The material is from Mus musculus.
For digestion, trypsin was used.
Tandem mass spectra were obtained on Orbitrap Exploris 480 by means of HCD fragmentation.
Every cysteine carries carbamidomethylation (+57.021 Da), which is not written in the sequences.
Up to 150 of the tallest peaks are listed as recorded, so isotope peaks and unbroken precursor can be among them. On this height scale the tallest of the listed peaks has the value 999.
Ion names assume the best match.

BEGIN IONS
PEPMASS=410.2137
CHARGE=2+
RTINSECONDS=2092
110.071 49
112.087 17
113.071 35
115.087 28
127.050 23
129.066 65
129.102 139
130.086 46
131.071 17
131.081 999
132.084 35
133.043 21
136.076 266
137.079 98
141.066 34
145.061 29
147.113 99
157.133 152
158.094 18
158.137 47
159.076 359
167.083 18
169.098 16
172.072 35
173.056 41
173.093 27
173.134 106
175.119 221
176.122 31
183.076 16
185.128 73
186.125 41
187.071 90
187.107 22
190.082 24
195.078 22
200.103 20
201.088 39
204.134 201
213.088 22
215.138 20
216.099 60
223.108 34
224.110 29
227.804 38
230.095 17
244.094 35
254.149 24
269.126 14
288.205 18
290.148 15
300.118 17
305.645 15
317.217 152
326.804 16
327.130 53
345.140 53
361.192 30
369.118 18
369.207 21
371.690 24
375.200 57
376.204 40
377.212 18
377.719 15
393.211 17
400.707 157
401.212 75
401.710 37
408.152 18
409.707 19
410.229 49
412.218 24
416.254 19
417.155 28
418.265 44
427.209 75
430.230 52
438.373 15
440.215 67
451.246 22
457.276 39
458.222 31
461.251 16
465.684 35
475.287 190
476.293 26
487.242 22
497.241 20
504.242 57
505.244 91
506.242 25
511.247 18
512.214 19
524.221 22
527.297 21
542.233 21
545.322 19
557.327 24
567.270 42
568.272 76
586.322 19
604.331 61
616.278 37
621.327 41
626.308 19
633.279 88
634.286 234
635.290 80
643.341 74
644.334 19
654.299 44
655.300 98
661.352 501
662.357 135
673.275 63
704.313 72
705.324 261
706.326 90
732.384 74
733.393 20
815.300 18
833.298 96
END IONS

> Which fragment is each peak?
AG internal 129.066, y1-H2O 129.102, y1-NH3 130.086, a2 131.081, a2 isotope 132.084, b2-H2O 141.066, y1 147.113, b2 159.076, y2-H2O 186.125, GE internal 187.071, y2-NH3 187.107, y2 204.134, TL internal 215.138, b3 216.099, GEG internal 244.094, y3 317.217, b4-H2O 327.130, b4 345.140, y4 418.265, y5-H2O 457.276, y5 475.287, y5 isotope 476.293, y6-H2O 586.322, y6 604.331, y7-H2O 643.341, b8-H2O 655.300, y7 661.352, y7 isotope 662.357, y8 732.384, y8 isotope 733.393

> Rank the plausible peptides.
SAGEGTLGK
Estimated confidence: firm, 99%

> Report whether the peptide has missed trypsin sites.
No missed sites.

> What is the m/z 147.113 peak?
m/z 147.113 is assigned as y1, that is, the last residue (K), charge 1+.

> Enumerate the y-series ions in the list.
y1, y2, y3, y4, y5, y6, y7 and y8.